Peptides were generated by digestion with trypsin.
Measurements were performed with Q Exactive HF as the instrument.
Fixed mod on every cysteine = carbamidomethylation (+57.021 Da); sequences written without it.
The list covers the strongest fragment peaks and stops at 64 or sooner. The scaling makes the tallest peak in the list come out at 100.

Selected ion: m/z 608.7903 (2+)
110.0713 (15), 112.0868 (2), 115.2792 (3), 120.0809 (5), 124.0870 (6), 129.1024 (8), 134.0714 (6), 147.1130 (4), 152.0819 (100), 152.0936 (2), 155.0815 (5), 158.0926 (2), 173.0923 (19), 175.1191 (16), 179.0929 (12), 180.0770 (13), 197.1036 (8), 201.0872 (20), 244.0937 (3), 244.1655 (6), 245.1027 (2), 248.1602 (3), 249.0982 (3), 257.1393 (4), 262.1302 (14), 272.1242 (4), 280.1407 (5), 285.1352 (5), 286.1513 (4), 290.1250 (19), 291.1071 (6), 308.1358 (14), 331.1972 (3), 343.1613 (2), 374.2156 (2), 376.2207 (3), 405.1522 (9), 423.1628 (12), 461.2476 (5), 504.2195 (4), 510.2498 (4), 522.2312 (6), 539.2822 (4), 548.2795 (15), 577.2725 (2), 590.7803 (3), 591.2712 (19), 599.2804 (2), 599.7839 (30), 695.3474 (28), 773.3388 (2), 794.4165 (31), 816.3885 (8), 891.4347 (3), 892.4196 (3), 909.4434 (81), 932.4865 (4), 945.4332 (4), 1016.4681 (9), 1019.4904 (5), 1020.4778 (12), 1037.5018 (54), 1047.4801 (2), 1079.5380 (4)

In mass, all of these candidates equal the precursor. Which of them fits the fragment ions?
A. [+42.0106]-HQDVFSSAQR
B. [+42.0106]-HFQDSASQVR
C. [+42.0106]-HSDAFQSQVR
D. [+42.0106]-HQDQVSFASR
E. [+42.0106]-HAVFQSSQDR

A ([+42.0106]-HQDVFSSAQR). Matched b and y ions by option: 12 for A, 3 for B, 3 for C, 7 for D and 3 for E.

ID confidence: probable
Peak assignments: {"a1": 152.0819, "y8": 909.4434, "y9": 1037.5018, "y7": 794.4165, "precursor-H2O++": 599.7839, "y6": 695.3474, "b2-H2O": 290.1250, "y1": 175.1191, "H immonium": 110.0713, "y5": 548.2795, "b2": 308.1358, "b1": 180.0770, "b3": 423.1628, "y9-NH3": 1020.4778, "b3-H2O": 405.1522, "b2-NH3": 291.1071, "b4": 522.2312, "a2": 280.1407, "F immonium": 120.0809, "y4": 461.2476, "y9-H2O": 1019.4904, "y9-H2O++": 510.2498, "b4-H2O": 504.2195, "y2-NH3": 286.1513, "QD internal": 244.0937, "y8-NH3": 892.4196, "y8-H2O": 891.4347, "y1-NH3": 158.0926, "y3": 374.2156, "QDV internal": 343.1613, "R-NH3 immonium": 112.0868}